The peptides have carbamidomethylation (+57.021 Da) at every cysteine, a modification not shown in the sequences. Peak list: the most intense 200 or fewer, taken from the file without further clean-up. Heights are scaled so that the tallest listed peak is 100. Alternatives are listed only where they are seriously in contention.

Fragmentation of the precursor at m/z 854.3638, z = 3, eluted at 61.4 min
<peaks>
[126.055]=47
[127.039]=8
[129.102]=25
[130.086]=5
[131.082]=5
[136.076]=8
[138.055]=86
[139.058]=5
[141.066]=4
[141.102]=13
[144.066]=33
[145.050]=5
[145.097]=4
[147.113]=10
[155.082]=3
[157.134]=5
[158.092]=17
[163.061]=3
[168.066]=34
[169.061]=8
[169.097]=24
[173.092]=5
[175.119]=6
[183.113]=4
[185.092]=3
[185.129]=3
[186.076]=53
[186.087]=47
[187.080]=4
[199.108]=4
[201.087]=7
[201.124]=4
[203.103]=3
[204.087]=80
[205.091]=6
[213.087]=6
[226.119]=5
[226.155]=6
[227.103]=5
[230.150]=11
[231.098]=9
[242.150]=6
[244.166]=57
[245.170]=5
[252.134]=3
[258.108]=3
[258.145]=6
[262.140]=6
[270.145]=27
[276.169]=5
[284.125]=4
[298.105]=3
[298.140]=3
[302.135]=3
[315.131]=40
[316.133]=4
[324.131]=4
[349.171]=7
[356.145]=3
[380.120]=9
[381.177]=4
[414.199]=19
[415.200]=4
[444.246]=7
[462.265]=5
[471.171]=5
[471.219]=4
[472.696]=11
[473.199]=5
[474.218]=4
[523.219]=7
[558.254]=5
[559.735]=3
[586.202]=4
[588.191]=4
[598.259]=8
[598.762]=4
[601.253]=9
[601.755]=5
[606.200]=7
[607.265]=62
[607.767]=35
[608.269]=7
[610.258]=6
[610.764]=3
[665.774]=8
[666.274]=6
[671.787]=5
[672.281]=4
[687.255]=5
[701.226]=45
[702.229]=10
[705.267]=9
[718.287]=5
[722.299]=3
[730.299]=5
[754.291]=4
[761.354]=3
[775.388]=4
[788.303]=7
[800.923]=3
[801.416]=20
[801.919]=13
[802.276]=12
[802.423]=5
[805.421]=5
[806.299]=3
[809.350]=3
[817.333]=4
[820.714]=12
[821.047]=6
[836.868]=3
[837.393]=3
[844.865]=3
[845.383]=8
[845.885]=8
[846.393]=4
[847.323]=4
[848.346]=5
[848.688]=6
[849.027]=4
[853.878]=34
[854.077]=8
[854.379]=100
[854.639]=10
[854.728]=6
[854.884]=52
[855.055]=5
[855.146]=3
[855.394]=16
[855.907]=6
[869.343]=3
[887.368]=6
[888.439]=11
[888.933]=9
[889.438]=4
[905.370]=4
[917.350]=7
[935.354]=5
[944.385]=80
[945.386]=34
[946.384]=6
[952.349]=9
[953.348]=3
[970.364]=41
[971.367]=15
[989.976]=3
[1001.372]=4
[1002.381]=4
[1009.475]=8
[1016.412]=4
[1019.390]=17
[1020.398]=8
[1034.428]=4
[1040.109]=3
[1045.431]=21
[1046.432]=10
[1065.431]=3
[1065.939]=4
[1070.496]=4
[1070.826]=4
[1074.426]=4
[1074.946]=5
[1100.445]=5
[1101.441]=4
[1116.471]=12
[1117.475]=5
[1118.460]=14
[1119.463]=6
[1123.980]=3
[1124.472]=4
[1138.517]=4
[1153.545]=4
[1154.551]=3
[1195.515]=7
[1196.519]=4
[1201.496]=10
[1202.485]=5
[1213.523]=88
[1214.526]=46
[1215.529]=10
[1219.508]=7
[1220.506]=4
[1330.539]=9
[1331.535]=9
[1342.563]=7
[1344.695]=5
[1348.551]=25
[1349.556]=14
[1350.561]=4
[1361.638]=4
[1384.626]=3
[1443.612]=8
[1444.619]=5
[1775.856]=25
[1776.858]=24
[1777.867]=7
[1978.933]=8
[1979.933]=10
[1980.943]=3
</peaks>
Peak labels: 147.113: y1+ +K, 244.166: y2+ +P, 474.218: y4+ +DD, 718.287: y6+ +ED, 944.385: y8+ +PE, 472.696: y8++, 1045.431: y9+ +T, 523.219: y9++, 1116.471: y10+ +A, 1213.523: y11+ +P, 607.265: y11++, 1342.563: y12+ +E, 671.787: y12++, 1443.612: y13+ +T, 1123.980: y22++, 186.087: b2+ +NA, 315.131: b3+ +E, 414.199: b4+ +V, 471.219: b5+ +G, 558.254: b6+ +S, 730.299: b8+ +GD, 817.333: b9+ +S, 1019.390: b11+ +SD, 1118.460: b12+ +V, 1219.508: b13+ +T, 1348.551: b14+ +E, 129.102: y1-H2O+, 130.086: y1-NH3+, 226.155: y2-H2O+, 1195.515: y11-H2O+, 598.259: y11-H2O++, 1065.431: y21-H2O++, 169.061: b2-NH3+, 298.105: b3-NH3+, 1001.372: b11-H2O+, 1100.445: b12-H2O+, 1201.496: b13-H2O+, 1330.539: b14-H2O+, 1331.535: b14-NH3+, 158.092: a2+, 141.102: PA-CO internal, 145.097: AT-CO internal, 155.082: AT-H2O internal, 169.097: PA internal, 173.092: AT internal, 183.113: VT-H2O internal, 185.092: DP-CO internal, 199.108: TP internal, 201.087: AE internal, 201.124: VT internal, 203.103: TE-CO internal, 213.087: DP internal, 227.103: EP internal, 231.098: TE internal, 252.134: PAT-H2O internal, 270.145: PAT internal, 284.125: SDV-H2O internal, 298.140: EPA internal, 302.135: SDV internal, 356.145: PEE internal, 471.171: PEED internal, 586.202: PEEDD internal, 701.226: PEEDDD internal, 245.170: y2+ iso1, 316.133: b3+ iso1, 415.200: b4+ iso1, 473.199: y8++ iso1, 598.762: y11-H2O++ iso1, 607.767: y11++ iso1, 608.269: y11++ iso2, 702.229: PEEDDD internal iso1, 945.386: y8+ iso1, 946.384: y8+ iso2, 1002.381: b11-H2O+ iso1, 1020.398: b11+ iso1, 1046.432: y9+ iso1, 1065.939: y21-H2O++ iso1, 1101.441: b12-H2O+ iso1, 1117.475: y10+ iso1, 1119.463: b12+ iso1, 1124.472: y22++ iso1, 1196.519: y11-H2O+ iso1, 1214.526: y11+ iso1, 1215.529: y11+ iso2, 1220.506: b13+ iso1, 1349.556: b14+ iso1, 1350.561: b14+ iso2, 1444.619: y13+ iso1
Peptide: NAEVGSGDSSDVTEPATPEEDDDPK
Probability correct: 99%
PTMs: none | Precursor mass error: +4.8 ppm | Explained intensity: 49% | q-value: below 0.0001 | Species: Bombyx mori | Residues the ladder does not order: N1-A2, G7-D8, S10-D11, P18-E19, E20-D21

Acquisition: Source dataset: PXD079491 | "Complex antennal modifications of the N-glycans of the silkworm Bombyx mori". Source species: Bombyx mori. Sample conditions: extract: HILIC glycopeptide enrichment, trypsin in-solution digest. Protease for the digest: trypsin. Precursors were fragmented using HCD; instrument: Q Exactive HF.